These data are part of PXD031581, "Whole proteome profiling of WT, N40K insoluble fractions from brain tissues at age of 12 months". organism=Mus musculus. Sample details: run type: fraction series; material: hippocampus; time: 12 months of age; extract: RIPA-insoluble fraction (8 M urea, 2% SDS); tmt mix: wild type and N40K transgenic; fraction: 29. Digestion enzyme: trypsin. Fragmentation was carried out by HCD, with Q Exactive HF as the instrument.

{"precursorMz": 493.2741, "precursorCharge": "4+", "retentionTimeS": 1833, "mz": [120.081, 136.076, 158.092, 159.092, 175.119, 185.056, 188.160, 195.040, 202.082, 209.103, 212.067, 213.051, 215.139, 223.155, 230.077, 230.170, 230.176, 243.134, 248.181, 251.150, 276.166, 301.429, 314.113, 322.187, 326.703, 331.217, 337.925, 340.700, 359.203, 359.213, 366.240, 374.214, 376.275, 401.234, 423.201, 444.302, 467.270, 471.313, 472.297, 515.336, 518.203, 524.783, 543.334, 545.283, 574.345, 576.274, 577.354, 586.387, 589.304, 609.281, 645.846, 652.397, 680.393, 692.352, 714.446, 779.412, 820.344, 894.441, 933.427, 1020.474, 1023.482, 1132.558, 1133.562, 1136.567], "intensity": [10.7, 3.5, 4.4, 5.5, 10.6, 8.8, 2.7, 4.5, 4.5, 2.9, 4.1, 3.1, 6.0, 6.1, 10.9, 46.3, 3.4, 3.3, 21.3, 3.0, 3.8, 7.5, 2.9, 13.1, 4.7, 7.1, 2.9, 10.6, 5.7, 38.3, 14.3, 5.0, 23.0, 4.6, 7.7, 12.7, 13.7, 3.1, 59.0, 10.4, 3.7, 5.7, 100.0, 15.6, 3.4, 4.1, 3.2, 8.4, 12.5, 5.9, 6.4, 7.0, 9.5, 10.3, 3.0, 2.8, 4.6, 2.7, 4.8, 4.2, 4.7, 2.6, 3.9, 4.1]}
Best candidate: [+229.1629]-ELAHLEDSDQARK[+229.1629]
Match probability: 0.99
Elemental formula: C78[13C]8H142N22[15N]2O28; Calculated mass: 1969.0634 Da; Matched intensity: 65%; Cleavages seen: 9 of 12; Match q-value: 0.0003; Protein match: Disco-interacting protein 2 homolog A (Dip2a, Q8BWT5); Protein's organism: Mus musculus; Neutral mass: 1969.067 Da
Identified fragments: 209.103 (int(AH)), 215.139 (int(LE-CO)), 223.155 (int(HL-CO)), 230.170 (intact tag), 243.134 (int(LE)), 251.150 (int(HL)), 322.187 (int(LAH)), 331.217 (a1), 340.700 (b4(2+)), 359.213 (b1), 366.240 (y4(2+)), 376.275 (y1), 444.302 (a2), 467.270 (y6(2+)), 472.297 (b2), 515.336 (a3), 524.783 (y7(2+)), 543.334 (b3), 586.387 (y3-NH3), 589.304 (y8(2+)), 645.846 (y9(2+)), 652.397 (a4), 680.393 (b4), 714.446 (y4-NH3)